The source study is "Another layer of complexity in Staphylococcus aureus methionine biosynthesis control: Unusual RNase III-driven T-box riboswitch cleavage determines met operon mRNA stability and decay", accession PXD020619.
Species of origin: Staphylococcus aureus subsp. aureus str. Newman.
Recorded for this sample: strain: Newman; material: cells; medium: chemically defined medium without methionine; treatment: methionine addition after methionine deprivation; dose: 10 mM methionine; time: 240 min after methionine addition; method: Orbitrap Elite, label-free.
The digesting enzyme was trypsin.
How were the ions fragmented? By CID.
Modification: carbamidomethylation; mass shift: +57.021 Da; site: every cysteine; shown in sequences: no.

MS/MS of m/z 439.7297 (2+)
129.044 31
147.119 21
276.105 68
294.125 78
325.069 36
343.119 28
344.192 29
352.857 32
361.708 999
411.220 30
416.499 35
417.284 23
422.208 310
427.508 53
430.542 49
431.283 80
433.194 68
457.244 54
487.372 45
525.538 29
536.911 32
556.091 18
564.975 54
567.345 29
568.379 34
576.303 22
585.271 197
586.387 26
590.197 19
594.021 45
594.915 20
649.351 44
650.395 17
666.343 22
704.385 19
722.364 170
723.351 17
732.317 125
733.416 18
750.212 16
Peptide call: GVHQYFK
Match probability: 0.99
Not ruled out: n/a
Modifications: none; Calculated monoisotopic mass: 877.4446 Da; Mass error: +0.2 ppm; Intensity explained: 26%; Backbone bonds with an ion: 5 of 6; Protein: Uncharacterized protein (NWMN_0725, A0A0H3K7K3); Protein positions: 2-8; Order taken from the database: H3-Q4
Fragment assignments: 147.119 -> y1; 411.220 -> y6(2+); 422.208 -> b4; 457.244 -> y3; 585.271 -> b5; 722.364 -> y5